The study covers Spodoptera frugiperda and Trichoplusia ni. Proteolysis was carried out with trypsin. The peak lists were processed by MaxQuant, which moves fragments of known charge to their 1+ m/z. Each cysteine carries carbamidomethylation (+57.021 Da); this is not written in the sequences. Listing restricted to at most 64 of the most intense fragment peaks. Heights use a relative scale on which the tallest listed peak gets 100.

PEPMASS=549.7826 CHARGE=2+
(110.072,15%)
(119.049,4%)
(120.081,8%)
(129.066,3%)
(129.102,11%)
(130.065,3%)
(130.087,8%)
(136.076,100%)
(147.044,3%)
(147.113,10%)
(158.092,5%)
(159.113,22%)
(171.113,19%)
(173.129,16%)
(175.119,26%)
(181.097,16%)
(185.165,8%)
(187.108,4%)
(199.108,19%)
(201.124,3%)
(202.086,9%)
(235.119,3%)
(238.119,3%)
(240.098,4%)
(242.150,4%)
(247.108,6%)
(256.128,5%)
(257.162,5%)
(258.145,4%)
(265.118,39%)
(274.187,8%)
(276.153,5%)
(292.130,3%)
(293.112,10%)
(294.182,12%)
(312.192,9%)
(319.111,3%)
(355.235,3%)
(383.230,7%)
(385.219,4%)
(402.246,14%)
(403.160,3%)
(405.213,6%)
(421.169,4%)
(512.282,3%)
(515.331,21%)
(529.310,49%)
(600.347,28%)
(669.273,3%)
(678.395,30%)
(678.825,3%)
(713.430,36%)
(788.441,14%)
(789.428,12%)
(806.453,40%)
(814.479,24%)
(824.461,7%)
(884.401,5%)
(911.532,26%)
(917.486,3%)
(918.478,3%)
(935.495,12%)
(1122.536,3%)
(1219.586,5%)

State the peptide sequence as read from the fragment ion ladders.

The 2+ precursor ion, m/z 549.7826, has neutral mass 1097.551 Da.

y ladder (C-terminus first), start = water + proton (19.018):
y1 175.119: +156.101 = R
y2 274.187: +99.068 = V
y3 402.246: +128.059 = Q
y4 515.331: +113.085 = L/I
y5 678.395: +163.064 = Y
y6 806.453: +128.058 = Q
y7 935.495: +129.042 = E
From the final y ion to the whole peptide (MH+): 163.06 = Y

The b-ion series, read from the N-terminus, with a start of 1.007 (one proton):
b2 293.112: +292.105 = a mass that would fit E + Y
b3 421.169: +128.057 = Q

With a calculated mass of 1097.551 Da, YEQYLQVR is the matched peptide. Note that the steps do not separate L from I.

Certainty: very high
Annotation: Y immonium = 136.076, y6 = 806.453, a2 = 265.118, y5 = 678.395, y1 = 175.119, y4 = 515.331, y3 = 402.246, y7 = 935.495, y6-NH3 = 789.428, b2 = 293.112, y2 = 274.187, int QYL = 405.213, y1-NH3 = 158.092, y2-NH3 = 257.162, y3-NH3 = 385.219, int LQ = 242.150, b3 = 421.169, int QY = 292.130, b3-H2O = 403.160, y7-H2O = 917.486